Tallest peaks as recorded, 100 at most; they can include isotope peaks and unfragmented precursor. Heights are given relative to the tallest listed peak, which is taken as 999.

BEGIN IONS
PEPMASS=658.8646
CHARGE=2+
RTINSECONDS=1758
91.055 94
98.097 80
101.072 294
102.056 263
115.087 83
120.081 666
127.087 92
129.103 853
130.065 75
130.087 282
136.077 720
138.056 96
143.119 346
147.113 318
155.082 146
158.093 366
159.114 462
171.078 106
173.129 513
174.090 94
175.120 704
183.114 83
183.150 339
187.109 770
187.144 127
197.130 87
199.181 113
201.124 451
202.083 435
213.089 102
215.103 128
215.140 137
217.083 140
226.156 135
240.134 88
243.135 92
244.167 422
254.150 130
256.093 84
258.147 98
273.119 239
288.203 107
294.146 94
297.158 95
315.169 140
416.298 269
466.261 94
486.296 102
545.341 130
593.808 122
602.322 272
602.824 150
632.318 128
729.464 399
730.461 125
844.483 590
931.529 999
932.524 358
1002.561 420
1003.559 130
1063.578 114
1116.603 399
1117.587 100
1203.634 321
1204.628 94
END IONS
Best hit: ISNASDALEKLR (99%)
PTMs: none
Taxon: Homo sapiens
Measured neutral mass: 1315.715 Da
Specificity: one end was not made by the enzyme
Residues whose order the peaks leave open: A7-L8
Interpreted peaks:
- 102.06: Imm-E
- 158.09: y(1)-NH3
- 173.13: a(2)
- 174.09: SN-CO internal
- 175.12: y(1)
- 183.11: b(2)-H2O
- 201.12: b(2)
- 202.08: SN internal
- 215.14: LE-CO internal
- 240.13: EK-H2O internal
- 243.14: LE internal
- 258.15: EK internal
- 273.12: SNA internal
- 288.20: y(2)
- 297.16: b(3)-H2O
- 315.17: b(3)
- 416.30: y(3)
- 466.26: y(8)++
- 545.34: y(4)
- 593.81: y(11)-NH3++
- 602.32: y(11)++
- 602.82: y(11)++ 13C
- 729.46: y(6)
- 730.46: y(6) 13C
- 844.48: y(7)
- 931.53: y(8)
- 1002.56: y(9)
- 1003.56: y(9) 13C
- 1116.60: y(10)
- 1203.63: y(11)
- 1204.63: y(11) 13C

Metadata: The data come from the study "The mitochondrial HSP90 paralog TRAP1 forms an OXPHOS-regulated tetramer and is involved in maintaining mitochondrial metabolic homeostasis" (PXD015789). The analysed material came from Homo sapiens. Experimental condition: strain: HEK293T; material: mitochondrial lysate pull-down; treatment: bait: TRAP1 wild type. Digested with trypsin. Precursors were fragmented using HCD; instrument: Q Exactive.